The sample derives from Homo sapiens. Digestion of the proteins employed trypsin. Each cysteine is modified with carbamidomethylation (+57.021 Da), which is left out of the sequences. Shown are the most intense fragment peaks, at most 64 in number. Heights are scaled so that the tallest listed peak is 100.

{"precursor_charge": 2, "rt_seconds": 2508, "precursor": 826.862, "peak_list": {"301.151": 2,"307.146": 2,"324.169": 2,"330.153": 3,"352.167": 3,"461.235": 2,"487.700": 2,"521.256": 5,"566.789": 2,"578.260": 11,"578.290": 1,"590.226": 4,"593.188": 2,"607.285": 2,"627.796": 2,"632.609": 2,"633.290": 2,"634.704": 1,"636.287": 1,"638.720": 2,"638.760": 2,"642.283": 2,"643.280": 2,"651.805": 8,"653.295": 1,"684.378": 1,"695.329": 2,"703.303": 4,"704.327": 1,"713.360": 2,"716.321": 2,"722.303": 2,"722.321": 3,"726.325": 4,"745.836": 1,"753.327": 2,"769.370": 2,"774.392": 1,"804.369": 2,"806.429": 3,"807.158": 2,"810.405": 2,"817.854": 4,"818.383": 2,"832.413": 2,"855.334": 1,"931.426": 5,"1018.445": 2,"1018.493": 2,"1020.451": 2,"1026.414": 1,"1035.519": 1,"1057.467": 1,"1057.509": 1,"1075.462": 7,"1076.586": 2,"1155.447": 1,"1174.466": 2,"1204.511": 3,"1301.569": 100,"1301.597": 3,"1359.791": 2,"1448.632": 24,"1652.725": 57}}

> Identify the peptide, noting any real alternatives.
FGFPEGSVELY[Phospho]AEK, almost certain, 99%

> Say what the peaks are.
a(3) (324.169) | b(3) (352.167) | b(5) (578.260) | y(4) (590.226) | y(11)-H2O 2+ (642.283) | y(5) (703.303) | y(12)-NH3 2+ (716.321) | b(7) (722.321) | y(13) 2+ (753.327) | parent-H2O 2+ (817.854) | y(7) (931.426) | y(8) (1018.445) | y(9)-H2O (1057.467) | y(9) (1075.462) | y(10) (1204.511) | y(11) (1301.569) | y(12) (1448.632) | parent (1652.725)

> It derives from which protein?
Small ribosomal subunit protein uS3 (RPS3, P23396), residues 77 to 90.

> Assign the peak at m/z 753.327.
The peak at m/z 753.327 is y(13) 2+: the last 13 residues (GFPEGSVELYAEK), charge 2+.